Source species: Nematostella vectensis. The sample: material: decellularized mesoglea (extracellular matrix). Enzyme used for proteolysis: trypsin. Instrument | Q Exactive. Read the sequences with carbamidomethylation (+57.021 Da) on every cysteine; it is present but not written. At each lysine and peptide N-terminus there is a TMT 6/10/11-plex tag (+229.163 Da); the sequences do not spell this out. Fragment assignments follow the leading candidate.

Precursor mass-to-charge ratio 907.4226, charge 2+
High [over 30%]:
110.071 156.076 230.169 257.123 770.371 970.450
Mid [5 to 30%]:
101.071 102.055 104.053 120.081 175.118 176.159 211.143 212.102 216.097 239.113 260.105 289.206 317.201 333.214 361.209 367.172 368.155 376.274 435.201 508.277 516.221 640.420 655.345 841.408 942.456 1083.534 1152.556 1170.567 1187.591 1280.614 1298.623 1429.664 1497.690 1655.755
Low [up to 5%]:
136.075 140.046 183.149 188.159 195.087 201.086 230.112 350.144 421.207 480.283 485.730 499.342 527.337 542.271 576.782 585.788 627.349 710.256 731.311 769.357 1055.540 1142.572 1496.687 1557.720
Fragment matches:
156.076	y1
257.123	y2
516.221	y4
731.311	y6
361.209	b1
508.277	b2
655.345	b3
770.371	b4
841.408	b5
970.450	b6
1083.534	b7
1170.567	b8
1298.623	b9
1429.664	b10
1557.720	b11
239.113	y2-H2O
367.172	y3-H2O
368.155	y3-NH3
1152.556	b8-H2O
1280.614	b9-H2O
333.214	a1
480.283	a2
627.349	a3
942.456	a6
1055.540	a7
1142.572	a8
201.086	int(AE)
212.102	int(QT-H2O)
216.097	int(SQ)
230.112	int(QT)
260.105	int(QM)
101.071	immonium Q
102.055	immonium E
104.053	immonium M
110.071	immonium H
120.081	immonium F
230.169	intact tag
What it could be:
- MFFDAELSQMQTH, probability 0.99
Modified residues: only the fixed ones
Theoretical neutral mass: 1812.8378 Da
Mass error: -3.9 ppm
Backbone bonds with an ion: 12 of 12
Taxon: Homo sapiens
Precursor neutral mass: 1812.831 Da